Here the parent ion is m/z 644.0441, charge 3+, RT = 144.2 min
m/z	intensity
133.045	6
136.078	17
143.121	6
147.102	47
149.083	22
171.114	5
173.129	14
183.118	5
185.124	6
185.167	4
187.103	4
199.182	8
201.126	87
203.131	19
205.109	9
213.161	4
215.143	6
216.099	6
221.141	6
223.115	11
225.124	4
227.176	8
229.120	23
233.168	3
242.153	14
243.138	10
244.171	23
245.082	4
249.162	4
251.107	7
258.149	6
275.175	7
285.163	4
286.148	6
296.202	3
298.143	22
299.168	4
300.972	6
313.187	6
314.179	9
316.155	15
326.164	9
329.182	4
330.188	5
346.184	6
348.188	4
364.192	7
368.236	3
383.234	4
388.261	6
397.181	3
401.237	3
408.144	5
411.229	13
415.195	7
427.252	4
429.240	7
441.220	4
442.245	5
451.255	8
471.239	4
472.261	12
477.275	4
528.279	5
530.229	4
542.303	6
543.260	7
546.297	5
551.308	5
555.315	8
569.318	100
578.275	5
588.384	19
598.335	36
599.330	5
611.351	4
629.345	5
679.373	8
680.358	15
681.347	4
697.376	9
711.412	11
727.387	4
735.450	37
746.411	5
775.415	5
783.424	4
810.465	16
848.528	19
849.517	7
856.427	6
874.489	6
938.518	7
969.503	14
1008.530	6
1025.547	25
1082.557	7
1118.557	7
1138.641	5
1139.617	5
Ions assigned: 275.175 y2 +QK; 388.261 y3 +L; 588.384 y5 +SL; 735.450 y6 +F; 848.528 y7 +L; 243.138 b2 +LE; 314.179 b3 +A; 427.252 b4 +I; 555.315 b5 +Q; 783.424 b7 +LD; 969.503 b9 +GE; 1082.557 b10 +I; 258.149 y2-NH3; 225.124 b2-H2O; 215.143 a2
First choice: LEAIQLDGEILFSLLQK
ID confidence: 0.90
Monoisotopic mass: 1929.0823 Da | Error: +14.6 ppm | Cleavages seen: 11 of 16 | Source protein: TBC1 domain family member 10A (TBC1D10A, Q9BXI6) | Protein's organism: Homo sapiens

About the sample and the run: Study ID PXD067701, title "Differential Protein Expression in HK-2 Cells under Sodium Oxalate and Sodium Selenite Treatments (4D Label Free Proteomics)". The sample comes from Homo sapiens. Recorded for this sample: strain: HK-2; material: cells. Enzyme used for proteolysis: trypsin. Fragmentation was carried out by HCD, with Q Exactive as the instrument.